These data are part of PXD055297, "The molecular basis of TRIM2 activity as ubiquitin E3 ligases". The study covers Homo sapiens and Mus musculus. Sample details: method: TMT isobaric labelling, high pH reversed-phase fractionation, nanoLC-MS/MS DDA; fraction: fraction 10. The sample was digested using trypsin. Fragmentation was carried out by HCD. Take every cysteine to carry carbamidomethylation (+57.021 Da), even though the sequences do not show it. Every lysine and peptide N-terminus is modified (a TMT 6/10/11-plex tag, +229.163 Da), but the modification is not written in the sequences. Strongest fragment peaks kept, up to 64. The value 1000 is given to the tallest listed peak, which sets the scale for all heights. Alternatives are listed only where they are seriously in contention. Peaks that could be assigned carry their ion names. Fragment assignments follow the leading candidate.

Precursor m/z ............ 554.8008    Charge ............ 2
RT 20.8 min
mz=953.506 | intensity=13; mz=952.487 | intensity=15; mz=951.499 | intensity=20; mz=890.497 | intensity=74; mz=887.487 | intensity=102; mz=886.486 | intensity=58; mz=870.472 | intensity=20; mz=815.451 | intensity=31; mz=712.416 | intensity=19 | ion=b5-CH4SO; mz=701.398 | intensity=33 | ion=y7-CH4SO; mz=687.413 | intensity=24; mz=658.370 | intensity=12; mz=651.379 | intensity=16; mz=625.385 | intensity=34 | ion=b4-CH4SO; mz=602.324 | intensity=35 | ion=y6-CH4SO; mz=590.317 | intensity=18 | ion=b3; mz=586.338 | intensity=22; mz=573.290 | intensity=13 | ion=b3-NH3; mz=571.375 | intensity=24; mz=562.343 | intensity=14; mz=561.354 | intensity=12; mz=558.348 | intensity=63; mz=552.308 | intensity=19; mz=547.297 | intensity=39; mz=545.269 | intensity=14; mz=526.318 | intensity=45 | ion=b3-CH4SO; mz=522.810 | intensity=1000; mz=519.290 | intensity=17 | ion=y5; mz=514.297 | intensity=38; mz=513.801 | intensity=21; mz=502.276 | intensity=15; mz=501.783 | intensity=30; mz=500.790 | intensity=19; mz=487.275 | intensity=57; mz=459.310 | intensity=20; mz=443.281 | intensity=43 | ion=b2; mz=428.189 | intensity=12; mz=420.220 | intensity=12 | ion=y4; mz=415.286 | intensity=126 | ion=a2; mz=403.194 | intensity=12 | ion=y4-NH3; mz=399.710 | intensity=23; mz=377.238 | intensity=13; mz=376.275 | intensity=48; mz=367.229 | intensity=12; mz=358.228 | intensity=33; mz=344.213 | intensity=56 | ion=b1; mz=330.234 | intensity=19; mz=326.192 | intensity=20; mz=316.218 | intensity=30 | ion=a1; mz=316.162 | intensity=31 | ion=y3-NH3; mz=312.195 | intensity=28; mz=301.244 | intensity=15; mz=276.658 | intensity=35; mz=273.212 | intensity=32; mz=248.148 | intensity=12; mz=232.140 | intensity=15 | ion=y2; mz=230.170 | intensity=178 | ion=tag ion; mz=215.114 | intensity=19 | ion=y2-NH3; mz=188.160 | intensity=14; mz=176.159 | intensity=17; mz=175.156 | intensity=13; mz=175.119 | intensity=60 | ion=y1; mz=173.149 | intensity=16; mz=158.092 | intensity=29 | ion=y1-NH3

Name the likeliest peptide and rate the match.
NVM[Oxidation]VSTGR
Match confidence: almost certain, 99%
Other contenders: nothing close